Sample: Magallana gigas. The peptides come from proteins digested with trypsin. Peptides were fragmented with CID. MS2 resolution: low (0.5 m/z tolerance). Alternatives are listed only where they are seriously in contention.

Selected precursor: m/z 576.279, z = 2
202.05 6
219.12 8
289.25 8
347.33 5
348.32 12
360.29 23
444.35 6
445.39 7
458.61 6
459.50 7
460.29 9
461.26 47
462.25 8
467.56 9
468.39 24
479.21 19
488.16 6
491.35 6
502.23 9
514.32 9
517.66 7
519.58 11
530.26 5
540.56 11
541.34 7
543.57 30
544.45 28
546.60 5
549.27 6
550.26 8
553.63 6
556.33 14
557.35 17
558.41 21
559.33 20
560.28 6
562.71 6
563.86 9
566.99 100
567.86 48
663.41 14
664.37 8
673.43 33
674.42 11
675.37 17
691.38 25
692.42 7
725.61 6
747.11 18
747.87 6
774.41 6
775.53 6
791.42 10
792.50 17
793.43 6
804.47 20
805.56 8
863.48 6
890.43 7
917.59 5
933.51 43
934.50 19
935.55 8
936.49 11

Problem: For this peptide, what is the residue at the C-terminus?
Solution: Arginine, written R.

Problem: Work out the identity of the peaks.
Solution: {"y2": 289.25, "y3": 360.29, "y4": 461.26, "y6": 673.43, "y7": 804.47, "y8": 933.51, "y8^2": 467.56, "b2": 219.12, "b4": 479.21, "b6": 691.38, "b7": 792.50, "b8": 863.48, "y4-17": 444.35, "y5-18": 556.33, "y5-17": 557.35, "b7-18": 774.41, "a5": 550.26, "a6": 663.41, "prec-18^2": 566.99, "y4 13C": 462.25, "y6 13C": 674.42, "b6 13C": 692.42, "b7 13C": 793.43, "y7 13C": 805.56, "y8 13C": 934.50}

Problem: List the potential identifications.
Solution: AM(+15.99)EMVLTANR - very high

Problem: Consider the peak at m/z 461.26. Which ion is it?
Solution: The ion y4 gives the peak at m/z 461.26; it corresponds to the last 4 residues (TANR), charge 1+.

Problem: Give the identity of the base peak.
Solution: The peak at m/z 566.99 is assigned to prec-18^2, which represents the whole peptide after loss of water.

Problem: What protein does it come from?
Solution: Enoyl-CoA hydratase, mitochondrial (A0A8W8ICD2), residues 194 to 203.